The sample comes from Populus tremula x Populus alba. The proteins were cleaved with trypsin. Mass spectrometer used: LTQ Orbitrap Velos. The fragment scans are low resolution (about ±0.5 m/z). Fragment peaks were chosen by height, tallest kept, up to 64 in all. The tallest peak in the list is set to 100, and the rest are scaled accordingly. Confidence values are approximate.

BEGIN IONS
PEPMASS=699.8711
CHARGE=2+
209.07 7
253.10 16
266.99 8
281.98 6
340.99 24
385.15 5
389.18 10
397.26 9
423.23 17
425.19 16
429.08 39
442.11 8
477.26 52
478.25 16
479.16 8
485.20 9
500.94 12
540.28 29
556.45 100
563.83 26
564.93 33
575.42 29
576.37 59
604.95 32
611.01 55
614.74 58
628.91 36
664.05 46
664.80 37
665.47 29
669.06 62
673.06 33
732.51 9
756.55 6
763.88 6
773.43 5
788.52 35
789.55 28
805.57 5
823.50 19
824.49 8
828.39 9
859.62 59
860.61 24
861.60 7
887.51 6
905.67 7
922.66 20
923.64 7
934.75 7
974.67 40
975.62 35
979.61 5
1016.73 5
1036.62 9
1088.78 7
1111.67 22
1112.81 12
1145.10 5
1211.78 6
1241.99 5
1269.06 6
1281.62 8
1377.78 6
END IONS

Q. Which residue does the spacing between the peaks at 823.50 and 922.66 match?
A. Difference 99.16, in line with valine (V) (residue mass 99.07).

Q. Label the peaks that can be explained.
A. 477.26 y5 | 576.37 y6 +V | 788.52 y8 +VL | 859.62 y9 +A | 974.67 y10 +D | 1111.67 y11 +H | 556.45 y11^2+ | 425.19 b4 | 540.28 b5 +D | 823.50 b8 +AVL | 922.66 b9 +V | 979.61 b10 +G | 1036.62 b11 +G | 805.57 b8-H2O | 397.26 a4 | 478.25 y5 M+1 | 824.49 b8 M+1 | 860.61 y9 M+1 | 923.64 b9 M+1 | 1112.81 y11 M+1

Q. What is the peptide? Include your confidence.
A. {"STVHDAVLVGGSTR": "99%"}

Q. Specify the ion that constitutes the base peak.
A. The annotation at m/z 556.45 is y11^2+, which stands for the last 11 residues (HDAVLVGGSTR), charge 2+.